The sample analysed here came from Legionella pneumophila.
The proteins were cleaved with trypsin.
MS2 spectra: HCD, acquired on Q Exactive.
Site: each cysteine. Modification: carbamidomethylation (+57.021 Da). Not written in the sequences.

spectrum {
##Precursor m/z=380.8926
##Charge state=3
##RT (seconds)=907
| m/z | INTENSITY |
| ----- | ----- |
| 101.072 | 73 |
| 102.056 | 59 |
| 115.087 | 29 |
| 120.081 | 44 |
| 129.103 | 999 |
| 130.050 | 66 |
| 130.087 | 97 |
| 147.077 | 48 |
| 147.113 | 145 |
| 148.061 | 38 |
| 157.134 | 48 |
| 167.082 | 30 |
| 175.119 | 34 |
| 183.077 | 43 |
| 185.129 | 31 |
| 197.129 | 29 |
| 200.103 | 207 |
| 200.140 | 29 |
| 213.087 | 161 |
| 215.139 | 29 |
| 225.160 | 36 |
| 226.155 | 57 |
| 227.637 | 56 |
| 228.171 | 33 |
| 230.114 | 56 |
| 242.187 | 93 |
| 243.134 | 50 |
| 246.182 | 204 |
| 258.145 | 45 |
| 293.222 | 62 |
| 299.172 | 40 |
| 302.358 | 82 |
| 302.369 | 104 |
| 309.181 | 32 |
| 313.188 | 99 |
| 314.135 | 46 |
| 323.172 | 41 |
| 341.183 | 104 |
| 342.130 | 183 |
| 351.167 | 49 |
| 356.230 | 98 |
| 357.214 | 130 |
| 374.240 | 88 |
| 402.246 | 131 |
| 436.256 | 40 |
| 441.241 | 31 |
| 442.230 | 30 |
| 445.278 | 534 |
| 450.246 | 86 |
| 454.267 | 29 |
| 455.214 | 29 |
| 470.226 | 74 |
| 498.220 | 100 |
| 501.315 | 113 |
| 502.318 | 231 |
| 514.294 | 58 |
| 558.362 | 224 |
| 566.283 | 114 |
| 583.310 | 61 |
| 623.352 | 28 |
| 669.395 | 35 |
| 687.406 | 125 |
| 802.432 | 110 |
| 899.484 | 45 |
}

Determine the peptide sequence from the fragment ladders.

Precursor m/z = 380.8926, charge = 3+, neutral mass = 1139.656 Da.

y ladder, starting at 19.018 for water plus a proton, read from the C-terminus:
y1 147.113: +128.095 = K
y2 246.182: +99.069 = V
y3 374.240: +128.058 = Q
y4 445.278: +71.038 = A
y5 558.362: +113.084 = L/I
y6 687.406: +129.044 = E
y7 802.432: +115.026 = D
y8 899.484: +97.052 = P
Final y -> MH+: 241.18 = a gap that fits K + L/I (order open)

Here is the b series, read from the N-terminus and starting from a proton (1.007):
b2 242.187: +241.180 = a gap that fits K + L/I (order open)
b4 454.267: +212.080 = a gap that fits D + P (order open)
b5 583.310: +129.043 = E

Sequence with mass gaps: [241.180 Da]PDELAQVK. I and L are not distinguished.

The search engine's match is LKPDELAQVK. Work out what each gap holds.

LK weighs 241.179, for the gap of 241.180.
Its calculated mass is 1139.655 Da, and the precursor gives 1139.656.

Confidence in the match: 99%
What each peak is:
ion	m/z
immonium Q	101.07
immonium E	102.06
y1-H2O+	129.10
y1-NH3+	130.09
y1+	147.11
b2-NH3+	225.16
b4++	227.64
y2-H2O+	228.17
b2+	242.19
y2+	246.18
int(AQV)	299.17
int(LAQ)	313.19
int(KPD)	341.18
int(PDE)	342.13
y3-H2O+	356.23
y3-NH3+	357.21
y3+	374.24
b4-H2O+	436.26
y8-H2O++	441.24
int(ELAQ)	442.23
y4+	445.28
y8++	450.25
b4+	454.27
int(PDEL)	455.21
int(KPDE)	470.23
y9++	514.29
y5+	558.36
b5-NH3+	566.28
b5+	583.31
y6-H2O+	669.40
y6+	687.41
y7+	802.43
y8+	899.48